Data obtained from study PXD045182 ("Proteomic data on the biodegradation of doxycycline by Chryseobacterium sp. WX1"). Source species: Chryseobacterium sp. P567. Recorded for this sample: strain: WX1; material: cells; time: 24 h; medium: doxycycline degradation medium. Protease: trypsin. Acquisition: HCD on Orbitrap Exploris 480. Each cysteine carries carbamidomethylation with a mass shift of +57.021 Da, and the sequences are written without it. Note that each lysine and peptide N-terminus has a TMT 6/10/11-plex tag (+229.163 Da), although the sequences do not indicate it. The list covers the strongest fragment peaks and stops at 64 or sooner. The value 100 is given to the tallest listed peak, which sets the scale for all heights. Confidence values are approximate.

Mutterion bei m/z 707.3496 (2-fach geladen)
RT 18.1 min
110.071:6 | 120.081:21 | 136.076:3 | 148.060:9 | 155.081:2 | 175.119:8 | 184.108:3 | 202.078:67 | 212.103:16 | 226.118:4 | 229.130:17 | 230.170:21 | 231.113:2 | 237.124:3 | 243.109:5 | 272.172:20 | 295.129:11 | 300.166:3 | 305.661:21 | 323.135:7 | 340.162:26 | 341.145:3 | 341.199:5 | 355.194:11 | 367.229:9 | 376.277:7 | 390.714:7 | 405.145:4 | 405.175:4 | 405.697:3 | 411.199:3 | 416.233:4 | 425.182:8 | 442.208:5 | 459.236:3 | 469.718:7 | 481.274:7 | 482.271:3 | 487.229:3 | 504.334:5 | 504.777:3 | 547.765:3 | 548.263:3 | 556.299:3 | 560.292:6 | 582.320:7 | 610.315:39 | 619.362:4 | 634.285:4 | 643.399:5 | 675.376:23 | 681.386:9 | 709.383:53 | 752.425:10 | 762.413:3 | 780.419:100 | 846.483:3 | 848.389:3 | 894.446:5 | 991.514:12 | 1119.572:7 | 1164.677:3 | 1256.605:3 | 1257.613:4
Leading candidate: HNEVAPNQFE
Assignment confidence: 99%
Chemical formula: C59[13C]4H93N16[15N]O20
Matched intensity: 58%
Bond coverage: 8 of 9
Specificity: one end was not made by the enzyme
Stretches of unproven order: P6-N7
Marked peaks: 780.419 is b5; 709.383 is b4; 610.315 is b3; 340.162 is internal-PNQ; 120.081 is imm(F); 230.170 is tag ion; 212.103 is internal-PN; 991.514 is b7; 295.129 is y2; 752.425 is a5; 367.229 is b1; 681.386 is a4; 148.060 is y1; 390.714 is b5++; 1119.572 is b8; 582.320 is a3; 481.274 is b2; 110.071 is imm(H); 560.292 is b8++; 243.109 is internal-NQ; 634.285 is y5; 405.175 is y3-H2O; 762.413 is b5-H2O; 487.229 is internal-PNQF; 184.108 is internal-PN-CO; 411.199 is internal-APNQ